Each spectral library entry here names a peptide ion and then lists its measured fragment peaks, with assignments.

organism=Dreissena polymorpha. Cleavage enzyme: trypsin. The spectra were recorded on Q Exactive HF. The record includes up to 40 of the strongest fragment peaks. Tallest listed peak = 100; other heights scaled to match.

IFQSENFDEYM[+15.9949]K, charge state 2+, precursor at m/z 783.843
110.0716 26
120.0809 100 = imm F
129.1025 51 = y1-H2O
130.0861 23 = y1-NH3
136.0750 23 = imm Y
147.1128 43 = y1
157.1334 65
165.1023 12
175.1187 11
185.1284 46
186.0864 11
212.9083 51
216.0985 10
230.1505 7 = y2-CH4SO
233.1651 70 = a2
246.1808 7
259.1073 7
261.1591 13 = b2
276.1345 29 = y2-H2O
294.1475 12 = y2
315.1304 9
333.2133 43
393.2123 9 = y3-CH4SO
522.2555 8 = y4-CH4SO
542.2733 12
586.2474 12 = y4
598.2925 38
701.2787 12 = y5
707.4144 11
779.4438 20
898.3918 8 = y7-CH4SO
899.3805 8
1067.5261 25
1098.5112 7
1114.4728 30 = y9-CH4SO
1178.4821 29
1195.5757 24
1225.4956 13
1242.5349 9
1381.6655 9
Match probability: 99%